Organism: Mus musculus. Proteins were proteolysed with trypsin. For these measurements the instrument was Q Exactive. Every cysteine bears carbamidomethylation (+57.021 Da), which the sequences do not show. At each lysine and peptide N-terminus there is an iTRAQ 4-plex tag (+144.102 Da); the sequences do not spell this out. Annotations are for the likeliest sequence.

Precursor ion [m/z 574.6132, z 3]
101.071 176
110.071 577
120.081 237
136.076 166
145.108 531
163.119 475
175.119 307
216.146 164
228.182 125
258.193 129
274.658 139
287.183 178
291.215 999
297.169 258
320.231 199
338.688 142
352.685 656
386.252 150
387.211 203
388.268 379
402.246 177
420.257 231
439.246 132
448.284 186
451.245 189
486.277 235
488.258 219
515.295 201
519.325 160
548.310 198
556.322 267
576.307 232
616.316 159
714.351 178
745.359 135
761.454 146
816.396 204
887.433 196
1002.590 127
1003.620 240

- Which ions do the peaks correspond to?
  y1 175.119, y5 488.258, y6 616.316, y7 745.359, y8 816.396, y9 887.433, b2 439.246, b3 576.307, b4^2+ 352.685, a3 548.310, immonium Q 101.071, immonium H 110.071, immonium F 120.081, cleaved tag 145.108

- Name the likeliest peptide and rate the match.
    FFHQMAAEQGQAGR, probability 99%

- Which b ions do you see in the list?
  b2, b3 and b4.

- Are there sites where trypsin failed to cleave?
  No missed cleavages.

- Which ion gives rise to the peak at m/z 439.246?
  The ion at m/z 439.246 is b2, corresponding to the first 2 residues (FF), charge 1+.